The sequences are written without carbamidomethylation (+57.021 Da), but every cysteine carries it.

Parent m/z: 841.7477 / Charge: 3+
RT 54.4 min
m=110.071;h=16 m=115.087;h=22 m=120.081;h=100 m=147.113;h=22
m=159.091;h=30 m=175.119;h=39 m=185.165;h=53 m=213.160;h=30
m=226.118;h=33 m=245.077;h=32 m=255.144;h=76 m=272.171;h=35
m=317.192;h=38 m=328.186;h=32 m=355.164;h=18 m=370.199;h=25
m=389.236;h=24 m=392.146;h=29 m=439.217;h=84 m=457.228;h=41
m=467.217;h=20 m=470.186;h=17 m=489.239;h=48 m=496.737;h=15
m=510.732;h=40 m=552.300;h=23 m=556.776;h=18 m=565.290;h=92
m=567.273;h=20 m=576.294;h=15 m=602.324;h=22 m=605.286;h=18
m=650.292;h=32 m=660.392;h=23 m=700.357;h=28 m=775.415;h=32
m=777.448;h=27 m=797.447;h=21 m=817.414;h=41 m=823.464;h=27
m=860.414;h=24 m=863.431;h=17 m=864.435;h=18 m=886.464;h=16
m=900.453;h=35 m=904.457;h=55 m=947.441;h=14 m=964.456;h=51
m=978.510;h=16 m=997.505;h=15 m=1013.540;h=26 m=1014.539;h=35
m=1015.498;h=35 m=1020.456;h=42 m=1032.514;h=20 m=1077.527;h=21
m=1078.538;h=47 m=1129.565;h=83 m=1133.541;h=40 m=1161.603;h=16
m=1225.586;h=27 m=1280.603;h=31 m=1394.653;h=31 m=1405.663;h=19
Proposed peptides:
1) SPVNDHPLCLFNPQEDASILEK [confident, 99%]
Mods: only the fixed ones | Theoretical neutral mass: 2522.2111 Da | Intensity explained: 43% | Bonds covered: 12 of 21 | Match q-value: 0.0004 | Measured neutral mass: 2522.221 Da | Order not shown by the fragments: S1-H6, P7-L8, A17-I19, L20-E21
Interpreted peaks: 110.071 -> Imm-H, 120.081 -> Imm-F, 147.113 -> y1, 226.118 -> int(PQ), 245.077 -> int(ED), 389.236 -> y3, 470.186 -> int(PQED), 510.732 -> b9++, 556.776 -> y10-NH3++, 565.290 -> y10++, 567.273 -> b10++, 650.292 -> b6, 660.392 -> y6, 775.415 -> y7, 860.414 -> b8, 886.464 -> y8-H2O, 904.457 -> y8, 1015.498 -> y9-NH3, 1020.456 -> b9, 1032.514 -> y9, 1129.565 -> y10, 1133.541 -> b10, 1225.586 -> y11-H2O, 1280.603 -> b11, 1394.653 -> b12

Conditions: Digestion enzyme: trypsin. These are HCD spectra acquired on Q Exactive.